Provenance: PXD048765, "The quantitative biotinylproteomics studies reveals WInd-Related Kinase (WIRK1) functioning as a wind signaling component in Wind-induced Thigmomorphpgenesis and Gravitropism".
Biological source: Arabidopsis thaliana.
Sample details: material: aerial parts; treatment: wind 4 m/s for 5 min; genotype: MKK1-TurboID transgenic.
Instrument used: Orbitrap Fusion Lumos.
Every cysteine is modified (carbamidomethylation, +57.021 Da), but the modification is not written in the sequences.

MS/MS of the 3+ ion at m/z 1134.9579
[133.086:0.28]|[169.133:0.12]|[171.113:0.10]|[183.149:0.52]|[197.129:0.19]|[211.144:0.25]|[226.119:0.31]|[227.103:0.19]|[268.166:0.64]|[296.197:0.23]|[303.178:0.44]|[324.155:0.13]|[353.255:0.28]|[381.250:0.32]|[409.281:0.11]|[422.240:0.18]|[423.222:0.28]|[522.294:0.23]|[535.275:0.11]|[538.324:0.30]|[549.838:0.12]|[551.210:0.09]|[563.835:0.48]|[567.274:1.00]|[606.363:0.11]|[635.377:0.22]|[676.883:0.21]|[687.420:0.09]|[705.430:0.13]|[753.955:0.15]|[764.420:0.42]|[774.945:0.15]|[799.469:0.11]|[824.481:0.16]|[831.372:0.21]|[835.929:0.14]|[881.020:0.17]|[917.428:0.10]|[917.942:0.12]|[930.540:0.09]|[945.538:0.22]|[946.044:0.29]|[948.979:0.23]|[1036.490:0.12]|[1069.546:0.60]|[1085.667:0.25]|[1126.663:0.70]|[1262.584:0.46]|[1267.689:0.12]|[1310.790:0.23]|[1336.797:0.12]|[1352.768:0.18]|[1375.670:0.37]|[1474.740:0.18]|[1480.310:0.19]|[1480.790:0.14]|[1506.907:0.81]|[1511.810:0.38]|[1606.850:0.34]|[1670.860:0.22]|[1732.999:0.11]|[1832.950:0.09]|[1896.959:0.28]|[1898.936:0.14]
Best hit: none found
Observed mass: 3401.852 Da